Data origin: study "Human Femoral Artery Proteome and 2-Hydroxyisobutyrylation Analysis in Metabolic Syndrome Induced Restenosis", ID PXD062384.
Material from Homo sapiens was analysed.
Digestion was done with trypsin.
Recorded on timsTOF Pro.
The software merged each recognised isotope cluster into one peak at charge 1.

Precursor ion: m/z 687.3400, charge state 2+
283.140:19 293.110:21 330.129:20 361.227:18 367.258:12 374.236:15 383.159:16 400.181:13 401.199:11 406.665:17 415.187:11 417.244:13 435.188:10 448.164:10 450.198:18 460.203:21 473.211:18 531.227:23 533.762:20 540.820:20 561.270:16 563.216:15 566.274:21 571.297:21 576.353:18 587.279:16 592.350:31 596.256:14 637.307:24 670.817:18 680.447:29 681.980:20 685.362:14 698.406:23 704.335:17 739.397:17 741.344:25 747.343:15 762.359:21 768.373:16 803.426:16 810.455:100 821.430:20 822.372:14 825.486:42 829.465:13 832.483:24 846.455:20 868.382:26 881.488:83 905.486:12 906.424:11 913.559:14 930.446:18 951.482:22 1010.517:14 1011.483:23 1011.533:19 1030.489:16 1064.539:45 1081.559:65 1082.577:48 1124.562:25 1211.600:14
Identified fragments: y3 = 374.236 | y5 = 592.350 | y6 = 739.397 | y7 = 810.455 | y8 = 881.488 | y9 = 1010.517 | y10 = 1081.559 | b2 = 293.110 | y10-NH3 = 1064.539 | EAE internal = 330.129
First choice: YEAEAAFFANLK
Est. probability: 0.99
PTMs: none; Elemental formula: C65H92N14O19; Calculated mass: 1372.6663 Da; Protein: cGMP-dependent protein kinase 1 (PRKG1, Q13976); Position in protein: 345-356; Protein's organism: Homo sapiens